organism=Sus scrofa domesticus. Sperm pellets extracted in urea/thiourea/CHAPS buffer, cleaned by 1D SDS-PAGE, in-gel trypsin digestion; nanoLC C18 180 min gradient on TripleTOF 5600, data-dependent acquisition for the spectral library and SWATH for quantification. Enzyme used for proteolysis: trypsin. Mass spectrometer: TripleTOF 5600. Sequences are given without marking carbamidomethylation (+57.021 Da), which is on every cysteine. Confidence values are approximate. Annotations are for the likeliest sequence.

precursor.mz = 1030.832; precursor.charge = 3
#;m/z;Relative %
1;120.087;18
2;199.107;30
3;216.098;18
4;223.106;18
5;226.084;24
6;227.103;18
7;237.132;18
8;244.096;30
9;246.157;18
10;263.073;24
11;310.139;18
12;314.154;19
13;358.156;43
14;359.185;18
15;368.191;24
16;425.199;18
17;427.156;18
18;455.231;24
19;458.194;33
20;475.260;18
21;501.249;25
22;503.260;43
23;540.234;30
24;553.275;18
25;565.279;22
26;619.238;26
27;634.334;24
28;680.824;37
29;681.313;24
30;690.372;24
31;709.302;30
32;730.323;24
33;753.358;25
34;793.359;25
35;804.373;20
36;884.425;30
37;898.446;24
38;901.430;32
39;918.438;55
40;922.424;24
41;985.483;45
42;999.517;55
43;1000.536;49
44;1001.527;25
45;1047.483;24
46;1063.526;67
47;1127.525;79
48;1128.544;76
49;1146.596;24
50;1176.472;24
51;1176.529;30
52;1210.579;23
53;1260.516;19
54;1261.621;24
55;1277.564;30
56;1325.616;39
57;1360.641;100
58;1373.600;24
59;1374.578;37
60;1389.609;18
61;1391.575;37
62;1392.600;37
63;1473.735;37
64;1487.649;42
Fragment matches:
246.16 y2
503.26 y4
804.37 y7
918.44 y8
1047.48 y9
1176.53 y10
1277.56 y11
237.13 b2
553.28 b5
1360.64 b12
680.82 b12²⁺
1473.74 b13
1260.52 y11-NH3
1373.60 y12-H2O
1374.58 y12-NH3
1487.65 y13-NH3
634.33 b6-H2O
368.19 b7-H2O²⁺
985.48 b9-H2O
Candidate peptides:
1) VHQSTVTSYLEDIILNTEENTAEEQAR | strong
Intensity explained: 33%
Backbone bonds with an ion: 11 of 26
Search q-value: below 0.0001
Neutral mass: 3089.474 Da